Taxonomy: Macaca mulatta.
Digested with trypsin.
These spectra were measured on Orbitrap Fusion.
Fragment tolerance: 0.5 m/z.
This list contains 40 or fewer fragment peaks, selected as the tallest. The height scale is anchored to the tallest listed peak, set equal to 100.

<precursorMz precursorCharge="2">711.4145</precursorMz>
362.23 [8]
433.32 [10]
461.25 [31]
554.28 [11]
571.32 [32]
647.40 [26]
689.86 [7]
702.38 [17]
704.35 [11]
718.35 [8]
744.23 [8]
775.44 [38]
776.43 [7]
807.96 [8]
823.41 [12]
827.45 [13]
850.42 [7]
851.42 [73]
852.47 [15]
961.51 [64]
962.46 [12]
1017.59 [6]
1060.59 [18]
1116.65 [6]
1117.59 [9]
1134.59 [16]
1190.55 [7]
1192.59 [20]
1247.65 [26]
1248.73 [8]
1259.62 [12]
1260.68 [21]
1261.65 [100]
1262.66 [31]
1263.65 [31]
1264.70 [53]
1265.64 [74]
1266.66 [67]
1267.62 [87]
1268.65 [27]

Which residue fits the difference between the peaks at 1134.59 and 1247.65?
Observed 113.06, residue mass 113.08, matched to leucine or isoleucine (L/I).

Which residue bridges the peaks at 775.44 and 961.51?
For a gap of 186.07, the match is tryptophan (W), with residue mass 186.08.

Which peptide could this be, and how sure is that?
(tmtpro)-GVWGFPSVLR 0.99

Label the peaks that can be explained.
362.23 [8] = b(1)
433.32 [10] = a(2)
461.25 [31] = b(2)
554.28 [11] = y(5)-NH3
571.32 [32] = y(5)
647.40 [26] = b(3)
689.86 [7] = ?
702.38 [17] = prec-H2O²⁺
704.35 [11] = b(4)
718.35 [8] = y(6)
744.23 [8] = ?
775.44 [38] = y(7)
776.43 [7] = y(7) M+1
807.96 [8] = ?
823.41 [12] = a(5)
827.45 [13] = ?
850.42 [7] = ?
851.42 [73] = b(5)
852.47 [15] = b(5) M+1
961.51 [64] = y(8)
962.46 [12] = y(8) M+1
1017.59 [6] = b(7)-H2O
1060.59 [18] = y(9)
1116.65 [6] = b(8)-H2O
1117.59 [9] = ?
1134.59 [16] = b(8)
1190.55 [7] = ?
1192.59 [20] = ?
1247.65 [26] = b(9)
1248.73 [8] = b(9) M+1
1259.62 [12] = ?
1260.68 [21] = ?
1261.65 [100] = ?
1262.66 [31] = ?
1263.65 [31] = ?
1264.70 [53] = ?
1265.64 [74] = ?
1266.66 [67] = ?
1267.62 [87] = ?
1268.65 [27] = ?

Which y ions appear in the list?
y5, y6, y7, y8 and y9.

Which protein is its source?
Ig-like domain-containing protein (EGK_18625, G7MWV9), residues 199 to 208 (other genes whose proteins hold it: 5).

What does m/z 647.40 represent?
The ion observed at m/z 647.40 is b(3). It represents the first 3 residues (GVW), charge 1+.